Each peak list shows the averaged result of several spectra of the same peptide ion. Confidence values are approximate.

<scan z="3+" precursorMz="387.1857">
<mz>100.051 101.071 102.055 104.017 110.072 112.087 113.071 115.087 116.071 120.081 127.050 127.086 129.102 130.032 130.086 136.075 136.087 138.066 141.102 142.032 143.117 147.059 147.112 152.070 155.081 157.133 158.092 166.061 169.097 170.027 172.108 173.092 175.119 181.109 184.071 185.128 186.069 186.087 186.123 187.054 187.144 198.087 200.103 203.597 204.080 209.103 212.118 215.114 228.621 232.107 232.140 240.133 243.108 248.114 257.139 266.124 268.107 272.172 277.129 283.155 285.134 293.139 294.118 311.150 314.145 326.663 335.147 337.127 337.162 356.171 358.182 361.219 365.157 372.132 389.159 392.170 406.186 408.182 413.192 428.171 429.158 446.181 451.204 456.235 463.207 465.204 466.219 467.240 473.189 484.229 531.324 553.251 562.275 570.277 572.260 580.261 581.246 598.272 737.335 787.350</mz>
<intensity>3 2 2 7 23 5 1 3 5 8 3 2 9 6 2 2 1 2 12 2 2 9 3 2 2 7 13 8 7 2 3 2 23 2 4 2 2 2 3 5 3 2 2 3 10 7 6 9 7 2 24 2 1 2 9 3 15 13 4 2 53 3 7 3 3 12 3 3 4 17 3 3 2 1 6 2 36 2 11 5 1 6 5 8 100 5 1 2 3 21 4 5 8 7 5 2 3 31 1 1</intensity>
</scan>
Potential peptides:
1. FHAGANVGC[Propionamide]GR - almost certain, 99%
Modifications: propionamide on C9 | Molecular formula: C48H74N18O14S
Marked peaks:
110.072: immonium H
112.087: immonium R-NH3
120.081: immonium F
158.092: y1-NH3
175.119: y1
181.109: int HA-CO
186.087: int AN
200.103: int AGA
203.597: y3 2+
209.103: int HA
215.114: y2-NH3
232.107: y4 2+
232.140: y2
243.108: int GAN
257.139: a2
266.124: int HAG
285.134: b2
314.145: int AGAN
337.162: int HAGA
356.171: b3
389.159: y3-NH3
406.186: y3
413.192: b4
446.181: y4-NH3
456.235: a5
463.207: y4
466.219: b5-H2O
484.229: b5
562.275: y5
570.277: a6
580.261: b6-H2O
581.246: b6-NH3
598.272: b6
737.335: b8-NH3
787.350: y8-NH3

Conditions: The sample was prepared from Escherichia coli. For these spectra the fragmentation method was HCD.